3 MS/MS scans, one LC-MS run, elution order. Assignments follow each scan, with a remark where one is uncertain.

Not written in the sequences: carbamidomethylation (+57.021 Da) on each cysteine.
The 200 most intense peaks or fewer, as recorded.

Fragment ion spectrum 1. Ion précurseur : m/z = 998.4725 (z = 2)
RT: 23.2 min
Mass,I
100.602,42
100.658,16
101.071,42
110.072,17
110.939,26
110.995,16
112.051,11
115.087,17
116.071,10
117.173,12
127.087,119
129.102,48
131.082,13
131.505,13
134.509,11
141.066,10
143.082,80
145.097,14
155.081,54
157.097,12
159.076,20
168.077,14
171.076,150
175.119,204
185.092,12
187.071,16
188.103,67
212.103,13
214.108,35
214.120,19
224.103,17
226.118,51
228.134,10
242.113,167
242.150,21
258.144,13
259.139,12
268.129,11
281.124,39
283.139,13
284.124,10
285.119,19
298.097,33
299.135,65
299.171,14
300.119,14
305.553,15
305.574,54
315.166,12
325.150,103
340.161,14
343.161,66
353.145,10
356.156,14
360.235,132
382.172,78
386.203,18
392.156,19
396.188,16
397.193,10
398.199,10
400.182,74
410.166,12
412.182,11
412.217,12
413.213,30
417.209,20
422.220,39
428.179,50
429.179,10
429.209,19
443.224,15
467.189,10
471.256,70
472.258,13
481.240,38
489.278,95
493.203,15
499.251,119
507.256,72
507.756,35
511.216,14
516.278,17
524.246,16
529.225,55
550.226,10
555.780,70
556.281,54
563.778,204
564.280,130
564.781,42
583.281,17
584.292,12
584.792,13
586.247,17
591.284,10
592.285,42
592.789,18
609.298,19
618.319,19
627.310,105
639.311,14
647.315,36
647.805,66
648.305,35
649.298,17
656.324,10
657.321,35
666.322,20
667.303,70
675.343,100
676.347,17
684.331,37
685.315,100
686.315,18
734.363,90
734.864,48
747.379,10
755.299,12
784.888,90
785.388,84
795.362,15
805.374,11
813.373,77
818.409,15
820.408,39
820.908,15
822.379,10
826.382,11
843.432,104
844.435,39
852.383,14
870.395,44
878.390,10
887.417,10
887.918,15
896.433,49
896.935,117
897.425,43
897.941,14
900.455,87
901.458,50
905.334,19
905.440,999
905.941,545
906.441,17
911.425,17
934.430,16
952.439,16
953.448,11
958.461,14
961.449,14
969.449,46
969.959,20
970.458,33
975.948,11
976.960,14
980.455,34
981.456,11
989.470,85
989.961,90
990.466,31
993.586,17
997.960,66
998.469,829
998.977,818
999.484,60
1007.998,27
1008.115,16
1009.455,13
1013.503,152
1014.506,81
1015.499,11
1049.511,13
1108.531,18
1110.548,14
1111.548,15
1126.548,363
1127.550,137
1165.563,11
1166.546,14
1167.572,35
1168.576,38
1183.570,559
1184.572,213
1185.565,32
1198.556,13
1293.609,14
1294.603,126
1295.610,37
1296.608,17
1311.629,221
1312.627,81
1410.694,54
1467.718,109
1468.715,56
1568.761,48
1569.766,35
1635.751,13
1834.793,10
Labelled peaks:
imm Q: 101.071
internal GP-CO: 127.087
internal GV-CO: 129.102
internal P[+15.9949]G-CO: 143.082
internal GP: 155.081
internal GV: 157.097
a2: 159.076
internal P[+15.9949]G: 171.076
y1: 175.119
b2: 187.071
internal GPA: 226.118
internal VQ: 228.134
internal P[+15.9949]GA: 242.113
internal TGV: 258.144
internal P[+15.9949]GP: 268.129
internal GPAG: 283.139
internal GP[+15.9949]P[+15.9949]: 284.124
internal QGP[+15.9949]: 299.135
b3: 300.119
internal EGK: 315.166
internal P[+15.9949]GAT: 343.161
y3: 360.235
internal TGVQ: 386.203
internal P[+15.9949]GPAG: 396.188
a5: 400.182
b5-H2O: 410.166
internal QGP[+15.9949]P[+15.9949]: 412.182
b5: 428.179
b5 iso1: 429.179
y4: 489.278
internal P[+15.9949]GATGV: 499.251
y10++: 507.256
y10++ iso1: 507.756
b6-H2O: 511.216
b6: 529.225
y11++: 563.778
y11++ iso1: 564.280
y11++ iso2: 564.781
y12-H2O++: 583.281
b7: 586.247
y12++: 592.285
y12++ iso1: 592.789
y5: 618.319
y13-H2O++: 647.315
y13-NH3++: 647.805
y13-NH3++ iso1: 648.305
y13++: 656.324
a8: 657.321
b8-H2O: 667.303
y6: 675.343
y6 iso1: 676.347
b8: 685.315
b8 iso1: 686.315
y15++: 734.363
y15++ iso1: 734.864
y16++: 784.888
y16++ iso1: 785.388
b9-H2O: 795.362
b9: 813.373
y17++: 820.408
y17++ iso1: 820.908
y8: 843.432
y8 iso1: 844.435
b10-H2O: 852.383
b10: 870.395
y19-H2O++: 896.433
y19-NH3++: 896.935
y9: 900.455
y9 iso1: 901.458
y19++: 905.440
y19++ iso1: 905.941
y19++ iso2: 906.441
y20-NH3++: 961.449
p-H2O++: 989.470
p++: 998.469
p++ iso1: 998.977
p++ iso2: 999.484
y10: 1013.503
y10 iso1: 1014.506
y11-H2O: 1108.531
y11: 1126.548
y11 iso1: 1127.550
y12-H2O: 1165.563
y12-NH3: 1166.546
y12: 1183.570
y12 iso1: 1184.572
y13-H2O: 1293.609
y13-NH3: 1294.603
y13-NH3 iso1: 1295.610
y13-NH3 iso2: 1296.608
y13: 1311.629
y13 iso1: 1312.627
y14: 1410.694
y15: 1467.718
y15 iso1: 1468.715
y16: 1568.761
y16 iso1: 1569.766
Peptide: GEP[+15.9949]GATGVQGP[+15.9949]P[+15.9949]GPAGEEGKR (prob. 75%)

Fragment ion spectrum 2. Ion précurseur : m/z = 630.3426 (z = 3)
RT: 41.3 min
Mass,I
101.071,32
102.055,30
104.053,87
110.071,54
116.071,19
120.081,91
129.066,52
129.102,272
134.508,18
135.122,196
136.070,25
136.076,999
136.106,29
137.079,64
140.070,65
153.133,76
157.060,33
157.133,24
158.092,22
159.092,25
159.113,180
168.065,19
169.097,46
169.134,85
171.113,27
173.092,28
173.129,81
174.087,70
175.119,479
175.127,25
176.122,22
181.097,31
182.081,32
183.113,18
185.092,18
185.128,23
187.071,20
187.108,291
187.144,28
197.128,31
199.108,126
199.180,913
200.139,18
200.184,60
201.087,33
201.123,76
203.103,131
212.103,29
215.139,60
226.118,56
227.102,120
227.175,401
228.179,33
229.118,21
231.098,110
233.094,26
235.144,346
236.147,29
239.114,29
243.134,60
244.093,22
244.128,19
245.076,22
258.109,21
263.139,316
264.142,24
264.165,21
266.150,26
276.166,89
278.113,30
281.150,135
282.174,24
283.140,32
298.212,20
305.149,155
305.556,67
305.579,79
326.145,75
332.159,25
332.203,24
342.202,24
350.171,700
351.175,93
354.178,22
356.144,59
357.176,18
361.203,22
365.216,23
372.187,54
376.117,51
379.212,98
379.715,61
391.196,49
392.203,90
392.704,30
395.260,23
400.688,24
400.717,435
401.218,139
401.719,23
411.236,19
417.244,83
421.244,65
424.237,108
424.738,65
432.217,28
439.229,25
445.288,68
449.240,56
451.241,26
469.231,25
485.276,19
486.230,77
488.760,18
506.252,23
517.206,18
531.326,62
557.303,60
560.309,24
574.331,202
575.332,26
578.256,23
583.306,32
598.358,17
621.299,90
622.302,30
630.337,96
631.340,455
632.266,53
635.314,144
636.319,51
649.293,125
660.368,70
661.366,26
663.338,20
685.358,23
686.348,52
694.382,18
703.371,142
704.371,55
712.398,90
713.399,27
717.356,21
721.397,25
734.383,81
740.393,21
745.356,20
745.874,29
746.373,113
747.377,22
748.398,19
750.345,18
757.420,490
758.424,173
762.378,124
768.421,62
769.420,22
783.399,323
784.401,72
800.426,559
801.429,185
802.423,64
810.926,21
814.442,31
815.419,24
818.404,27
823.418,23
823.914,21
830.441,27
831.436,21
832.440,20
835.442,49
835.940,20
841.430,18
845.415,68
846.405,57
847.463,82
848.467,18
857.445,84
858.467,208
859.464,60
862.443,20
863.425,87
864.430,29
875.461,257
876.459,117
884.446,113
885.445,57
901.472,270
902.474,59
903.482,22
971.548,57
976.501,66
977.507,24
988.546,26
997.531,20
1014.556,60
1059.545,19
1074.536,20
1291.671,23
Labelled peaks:
internal AG-CO: 101.071
imm E: 102.055
internal AG: 129.066
imm Y: 136.076
imm Y iso1: 137.079
internal LA-CO: 157.133
y1-NH3: 158.092
internal TP-CO: 171.113
y1: 175.119
y1 iso1: 176.122
internal TP-H2O: 181.097
internal LA: 185.128
internal IT-CO: 187.144
internal IT-H2O: 197.128
internal TP: 199.108
a2: 199.180
a2 iso1: 200.184
internal IT: 215.139
internal PE: 227.102
b2: 227.175
b2 iso1: 228.179
internal EL: 243.134
internal AGD: 244.093
internal DK: 244.128
internal NY: 278.113
b3: 298.212
y2: 332.203
internal PEE: 356.144
internal LAGD: 357.176
internal AGDK: 372.187
internal NYI: 391.196
y6-NH3++: 392.203
y6-NH3++ iso1: 392.704
y6++: 400.717
y6++ iso1: 401.218
y6++ iso2: 401.719
y3: 445.288
y7++: 451.241
internal PEEL: 469.231
y4-NH3: 557.303
y4: 574.331
y4 iso1: 575.332
b6: 598.358
p+++: 630.337
y5-H2O: 685.358
y5-NH3: 686.348
b7-H2O: 694.382
y5: 703.371
y5 iso1: 704.371
b7: 712.398
b7 iso1: 713.399
y6-NH3: 783.399
y6-NH3 iso1: 784.401
y6: 800.426
y6 iso1: 801.429
y14-NH3++: 823.418
y14-NH3++ iso1: 823.914
a8: 847.463
a8 iso1: 848.467
b8-H2O: 857.445
b8: 875.461
b8 iso1: 876.459
y7-NH3: 884.446
y7-NH3 iso1: 885.445
y7: 901.472
y7 iso1: 902.474
y7 iso2: 903.482
b9: 988.546
y8-NH3: 997.531
y8: 1014.556
y10: 1291.671
Peptide: ILAGDKNYITPEELR[+0.9840]R (prob. 90%)
Error: +0.3 ppm | Intensity explained: 47% | Backbone bonds with an ion: 12 of 15 | Order not shown by the fragments: G4-K6

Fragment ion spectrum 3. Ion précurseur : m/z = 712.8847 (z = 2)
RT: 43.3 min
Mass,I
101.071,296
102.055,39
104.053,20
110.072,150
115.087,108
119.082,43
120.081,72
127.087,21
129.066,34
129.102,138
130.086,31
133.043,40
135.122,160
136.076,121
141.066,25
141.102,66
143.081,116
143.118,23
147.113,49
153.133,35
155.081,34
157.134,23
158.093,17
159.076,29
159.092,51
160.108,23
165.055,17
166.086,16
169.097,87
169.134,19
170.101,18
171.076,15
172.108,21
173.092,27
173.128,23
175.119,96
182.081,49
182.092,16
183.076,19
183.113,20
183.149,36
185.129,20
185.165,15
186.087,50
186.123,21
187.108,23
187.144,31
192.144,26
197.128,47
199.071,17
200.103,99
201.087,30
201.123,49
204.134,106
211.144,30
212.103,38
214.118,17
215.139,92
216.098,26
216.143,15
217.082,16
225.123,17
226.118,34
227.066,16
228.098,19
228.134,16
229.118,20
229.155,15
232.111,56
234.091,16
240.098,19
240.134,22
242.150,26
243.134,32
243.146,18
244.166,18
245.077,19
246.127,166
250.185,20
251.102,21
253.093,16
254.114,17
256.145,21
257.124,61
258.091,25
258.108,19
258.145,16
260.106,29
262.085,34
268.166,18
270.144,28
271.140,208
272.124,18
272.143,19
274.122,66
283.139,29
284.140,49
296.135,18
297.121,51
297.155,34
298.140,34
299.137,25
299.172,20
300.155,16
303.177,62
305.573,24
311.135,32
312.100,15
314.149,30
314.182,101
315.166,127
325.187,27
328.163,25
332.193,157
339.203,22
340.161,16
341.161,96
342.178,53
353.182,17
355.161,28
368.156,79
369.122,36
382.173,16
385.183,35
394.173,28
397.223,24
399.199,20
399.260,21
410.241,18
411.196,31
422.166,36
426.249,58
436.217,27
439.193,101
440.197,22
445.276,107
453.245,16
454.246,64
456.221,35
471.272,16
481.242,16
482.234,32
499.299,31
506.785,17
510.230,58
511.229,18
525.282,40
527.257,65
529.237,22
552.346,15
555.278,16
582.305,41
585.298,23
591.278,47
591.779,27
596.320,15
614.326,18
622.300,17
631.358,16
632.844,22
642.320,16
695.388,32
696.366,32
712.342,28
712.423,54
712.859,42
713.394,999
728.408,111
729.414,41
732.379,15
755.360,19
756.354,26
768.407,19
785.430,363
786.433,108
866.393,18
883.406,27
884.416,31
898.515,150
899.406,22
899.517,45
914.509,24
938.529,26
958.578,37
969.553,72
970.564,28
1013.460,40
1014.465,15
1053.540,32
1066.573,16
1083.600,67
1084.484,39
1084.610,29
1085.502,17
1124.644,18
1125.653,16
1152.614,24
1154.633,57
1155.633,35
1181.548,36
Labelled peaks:
imm Q: 101.071
a2: 115.087
y1-H2O: 129.102
y1-NH3: 130.086
b2: 143.081
y1: 147.113
imm W: 159.092
y2-H2O: 186.123
y2-NH3: 187.108
y2: 204.134
internal AIG: 242.150
a3: 243.146
b3-NH3: 254.114
internal ANA: 257.124
internal IGP: 268.166
b3: 271.140
b3 iso1: 272.143
internal NAI: 299.172
y3-H2O: 314.182
y3-NH3: 315.166
y3: 332.193
internal AIGP: 339.203
internal GPW: 341.161
b4: 342.178
internal AQAN: 385.183
internal PWI: 397.223
b5-NH3: 439.193
b5-NH3 iso1: 440.197
y4: 445.276
internal IGPW: 454.246
b5: 456.221
b6-NH3: 510.230
b6-NH3 iso1: 511.229
internal PWIQ: 525.282
b6: 527.257
internal PWIQG: 582.305
y5-NH3: 614.326
y5: 631.358
y6: 728.408
y6 iso1: 729.414
y7-NH3: 768.407
y7: 785.430
y7 iso1: 786.433
y8: 898.515
y8 iso1: 899.517
y9: 969.553
y9 iso1: 970.564
y10-NH3: 1066.573
y10: 1083.600
y10 iso1: 1084.610
y11: 1154.633
y11 iso1: 1155.633
Peptide: AAQANAIGPWIQGK (prob. 99%)
Error: -1.6 ppm | Intensity explained: 39% | Backbone bonds with an ion: 12 of 13 | Order not shown by the fragments: none

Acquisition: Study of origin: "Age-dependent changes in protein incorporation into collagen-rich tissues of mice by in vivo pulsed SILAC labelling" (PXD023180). The biological source of the sample is Mus musculus. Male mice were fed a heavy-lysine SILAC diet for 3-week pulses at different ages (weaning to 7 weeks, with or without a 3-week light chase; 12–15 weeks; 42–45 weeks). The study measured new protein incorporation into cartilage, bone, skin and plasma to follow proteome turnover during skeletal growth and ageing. Bone/cartilage: DTT/IAA, 4 M GuHCl, trypsin; plasma and cryomilled skin: urea/SDS extraction, methanol/chloroform precipitation, trypsin; C18 SPE. Nano-LC (50 cm EASY-Spray, 60 min gradient) on Orbitrap Fusion Lumos or Q Exactive HF. Recorded for this sample: treatment: pulsed SILAC heavy lysine diet. Proteins were subjected to digestion with trypsin. MS2 fragmentation method: HCD.